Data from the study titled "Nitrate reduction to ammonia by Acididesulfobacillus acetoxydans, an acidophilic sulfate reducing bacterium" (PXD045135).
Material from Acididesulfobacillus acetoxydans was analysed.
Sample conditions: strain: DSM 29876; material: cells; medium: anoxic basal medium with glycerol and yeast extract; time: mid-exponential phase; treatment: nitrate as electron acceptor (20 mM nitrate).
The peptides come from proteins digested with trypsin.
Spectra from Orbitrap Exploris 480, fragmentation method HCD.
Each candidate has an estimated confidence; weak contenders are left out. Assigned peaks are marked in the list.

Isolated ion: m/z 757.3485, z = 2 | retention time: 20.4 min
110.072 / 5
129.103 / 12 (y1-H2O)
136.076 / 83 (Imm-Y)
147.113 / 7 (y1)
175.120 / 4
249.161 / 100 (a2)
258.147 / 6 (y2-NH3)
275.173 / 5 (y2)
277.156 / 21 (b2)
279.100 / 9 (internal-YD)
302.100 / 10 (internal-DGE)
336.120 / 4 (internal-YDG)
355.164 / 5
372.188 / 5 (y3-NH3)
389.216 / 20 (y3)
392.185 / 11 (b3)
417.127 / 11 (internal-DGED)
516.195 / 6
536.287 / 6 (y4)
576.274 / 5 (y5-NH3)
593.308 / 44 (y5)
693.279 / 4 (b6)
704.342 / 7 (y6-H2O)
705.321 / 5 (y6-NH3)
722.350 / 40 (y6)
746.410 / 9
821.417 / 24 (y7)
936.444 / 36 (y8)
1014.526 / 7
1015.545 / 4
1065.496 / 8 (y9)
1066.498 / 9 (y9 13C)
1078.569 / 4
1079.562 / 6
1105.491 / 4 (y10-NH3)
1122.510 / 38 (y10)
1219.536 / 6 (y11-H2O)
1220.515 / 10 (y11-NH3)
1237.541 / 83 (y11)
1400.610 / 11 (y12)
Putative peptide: LYDGEDVEGFNQK - 99%
Mods: none | Error: +6.1 ppm | Bond coverage: 12 of 12 | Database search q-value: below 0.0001 | From protein: PrkA serine protein kinase C-terminal domain (DEACI_1900, A0A8S0XBH5) | Precursor neutral mass: 1512.682 Da | Residues the ladder does not order: none